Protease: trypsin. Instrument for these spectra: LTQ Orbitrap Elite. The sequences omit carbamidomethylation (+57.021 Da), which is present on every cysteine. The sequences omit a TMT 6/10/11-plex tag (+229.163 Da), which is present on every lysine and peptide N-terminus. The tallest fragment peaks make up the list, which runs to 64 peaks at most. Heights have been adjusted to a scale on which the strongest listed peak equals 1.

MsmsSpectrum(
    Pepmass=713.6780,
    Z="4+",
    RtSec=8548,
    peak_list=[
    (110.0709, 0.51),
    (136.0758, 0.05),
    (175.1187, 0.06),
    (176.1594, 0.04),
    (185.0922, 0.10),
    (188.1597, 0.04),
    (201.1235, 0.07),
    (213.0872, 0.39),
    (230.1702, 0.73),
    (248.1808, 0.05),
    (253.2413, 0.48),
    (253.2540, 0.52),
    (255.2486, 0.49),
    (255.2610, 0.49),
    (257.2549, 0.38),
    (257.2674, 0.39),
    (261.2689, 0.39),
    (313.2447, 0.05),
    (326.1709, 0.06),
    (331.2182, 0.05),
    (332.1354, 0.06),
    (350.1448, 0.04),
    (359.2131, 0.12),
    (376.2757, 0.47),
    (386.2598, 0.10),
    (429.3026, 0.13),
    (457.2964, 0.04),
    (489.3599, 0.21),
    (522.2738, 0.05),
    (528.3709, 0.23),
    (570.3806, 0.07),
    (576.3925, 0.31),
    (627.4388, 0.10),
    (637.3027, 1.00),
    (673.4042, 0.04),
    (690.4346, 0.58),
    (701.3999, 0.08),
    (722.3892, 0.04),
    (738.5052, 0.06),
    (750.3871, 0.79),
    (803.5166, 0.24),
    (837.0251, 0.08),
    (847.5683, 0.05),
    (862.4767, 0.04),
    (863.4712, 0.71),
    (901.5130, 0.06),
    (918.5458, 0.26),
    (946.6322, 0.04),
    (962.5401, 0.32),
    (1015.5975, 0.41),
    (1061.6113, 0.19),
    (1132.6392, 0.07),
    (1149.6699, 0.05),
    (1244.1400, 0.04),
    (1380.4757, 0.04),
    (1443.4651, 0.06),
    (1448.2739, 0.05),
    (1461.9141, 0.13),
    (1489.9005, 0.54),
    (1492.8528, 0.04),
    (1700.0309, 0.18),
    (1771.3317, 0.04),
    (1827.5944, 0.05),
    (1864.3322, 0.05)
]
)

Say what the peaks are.
y1 = 376.2757, y2 = 489.3599, y3 = 576.3925, y4 = 690.4346, y5 = 803.5166, y6 = 918.5458, y7 = 1015.5975, b1 = 359.2131, b2 = 522.2738, b3 = 637.3027, b4 = 750.3871, b5 = 863.4712, b6 = 962.5401, b7 = 1061.6113, b8 = 1132.6392, b9 = 1489.9005, b11 = 1700.0309, y4-NH3 = 673.4042, y6-NH3 = 901.5130, a1 = 331.2182, a4 = 722.3892, a9 = 1461.9141, internal PD-CO = 185.0922, internal SI = 201.1235, internal PD = 213.0872, internal PDI = 326.1709, internal HPD = 350.1448, internal AK = 429.3026, internal VAK = 528.3709, internal VVAK = 627.4388, imm. H = 110.0709, imm. Y = 136.0758, tag ion = 230.1702

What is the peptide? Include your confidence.
EYDILVVAKPLHPDINSIK [near certain]

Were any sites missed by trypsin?
Count: 0.

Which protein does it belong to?
Prenylcysteine oxidase / farnesylcysteine lyase (MGAL_10B029304, A0A8B6ET55), residues 297 to 315.